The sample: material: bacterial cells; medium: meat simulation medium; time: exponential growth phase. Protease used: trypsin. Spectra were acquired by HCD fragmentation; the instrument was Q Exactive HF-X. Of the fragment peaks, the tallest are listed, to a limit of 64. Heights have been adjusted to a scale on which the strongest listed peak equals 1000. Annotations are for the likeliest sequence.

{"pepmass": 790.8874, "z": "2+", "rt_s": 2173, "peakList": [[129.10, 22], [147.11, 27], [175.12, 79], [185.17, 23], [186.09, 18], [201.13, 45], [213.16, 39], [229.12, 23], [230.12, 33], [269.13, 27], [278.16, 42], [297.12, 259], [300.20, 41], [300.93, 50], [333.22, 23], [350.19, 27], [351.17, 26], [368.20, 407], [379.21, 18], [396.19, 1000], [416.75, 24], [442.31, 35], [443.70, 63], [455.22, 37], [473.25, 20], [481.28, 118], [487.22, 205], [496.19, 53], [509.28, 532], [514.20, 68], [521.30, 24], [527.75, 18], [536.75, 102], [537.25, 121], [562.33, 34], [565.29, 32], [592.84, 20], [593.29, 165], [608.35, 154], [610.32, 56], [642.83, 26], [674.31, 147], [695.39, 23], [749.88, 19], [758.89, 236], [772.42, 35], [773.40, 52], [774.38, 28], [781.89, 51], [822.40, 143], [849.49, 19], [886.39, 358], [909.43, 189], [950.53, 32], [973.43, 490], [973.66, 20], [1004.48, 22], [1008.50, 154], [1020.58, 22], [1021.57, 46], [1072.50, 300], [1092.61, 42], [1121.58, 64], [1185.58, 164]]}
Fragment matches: {"175.12": "y_1", "185.17": "int VI-CO", "186.09": "int NA", "213.16": "int VI", "269.13": "a_3", "297.12": "b_3", "300.20": "int IVS", "368.20": "a_4", "396.19": "b_4", "443.70": "y_8^2", "455.22": "y_9-CH4SO^2", "473.25": "y_5-CH4SO", "481.28": "a_5", "487.22": "y_9^2", "509.28": "b_5", "527.75": "y_10-H2O^2", "536.75": "y_10^2", "537.25": "y_5", "593.29": "y_11^2", "608.35": "b_6", "610.32": "y_6-CH4SO", "642.83": "y_12^2", "674.31": "y_6", "758.89": "precursor-CH4SO^2", "781.89": "precursor-H2O^2", "822.40": "y_8-CH4SO", "886.39": "y_8", "909.43": "y_9-CH4SO", "973.43": "y_9", "1008.50": "y_10-CH4SO", "1072.50": "y_10", "1121.58": "y_11-CH4SO", "1185.58": "y_11"}
First choice: (pyro)-QNAVIVSPDHGGM(ox)TR, probability 99%
Molecular formula: C65H105N21O23S
Calculated mass: 1579.7413 Da
Mass error: +12.0 ppm
Cleavages seen: 8 of 14
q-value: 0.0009
Precursor neutral mass: 1579.760 Da
Order taken from the database: Q1-A3, P8-D9, G11-T14